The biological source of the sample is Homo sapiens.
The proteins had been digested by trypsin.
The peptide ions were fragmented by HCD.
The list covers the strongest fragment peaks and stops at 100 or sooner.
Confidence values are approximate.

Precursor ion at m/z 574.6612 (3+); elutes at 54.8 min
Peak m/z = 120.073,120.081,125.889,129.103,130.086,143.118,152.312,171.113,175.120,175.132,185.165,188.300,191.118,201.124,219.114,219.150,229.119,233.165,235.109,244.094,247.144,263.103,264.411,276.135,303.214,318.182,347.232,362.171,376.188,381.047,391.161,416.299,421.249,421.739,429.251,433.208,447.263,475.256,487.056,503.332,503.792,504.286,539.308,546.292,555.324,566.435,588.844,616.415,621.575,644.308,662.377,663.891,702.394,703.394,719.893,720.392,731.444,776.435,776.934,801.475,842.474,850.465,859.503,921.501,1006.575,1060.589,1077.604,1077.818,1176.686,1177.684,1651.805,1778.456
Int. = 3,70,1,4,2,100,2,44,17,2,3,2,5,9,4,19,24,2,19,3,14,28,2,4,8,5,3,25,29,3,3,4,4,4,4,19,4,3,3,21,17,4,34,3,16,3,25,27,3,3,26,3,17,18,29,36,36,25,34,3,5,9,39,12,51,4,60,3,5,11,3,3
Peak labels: 120.081: imm(F); 143.118: a2; 171.113: b2; 175.120: y1; 191.118: internal AF-CO; 201.124: internal IS; 219.114: internal AF; 219.150: internal FV-CO; 229.119: internal ID; 235.109: internal DF-CO; 244.094: internal QD; 247.144: internal FV; 263.103: internal DF; 276.135: internal FQ; 303.214: y2; 318.182: internal FVA; 362.171: internal DFV; 376.188: internal IDF; 391.161: internal FQD; 416.299: y3; 421.249: y7-H2O 2+; 421.739: y7-NH3 2+; 433.208: internal DFVA; 475.256: internal VIDF; 503.332: y4; 503.792: y8 2+; 539.308: y9 2+; 546.292: b5; 588.844: y10 2+; 616.415: y5; 662.377: y11 2+; 719.893: y12 2+; 720.392: y12 2+ isotope; 731.444: y6; 776.435: y13 2+; 776.934: y13 2+ isotope; 842.474: y7-NH3; 859.503: y7; 1006.575: y8; 1060.589: y9-NH3; 1077.604: y9; 1176.686: y10
Proposed peptide: AVIDFVAFQDISIKR - very strong
Modifications: none | Formula: C80H128N20O22 | Monoisotopic mass: 1720.9512 Da | Error: +6.1 ppm | Protein match: Tumor necrosis factor receptor superfamily member 6B (TNFRSF6B, O95407) | Location: 214-228 | Taxon: Homo sapiens | Observed mass: 1720.962 Da | Order taken from the database: A1-V2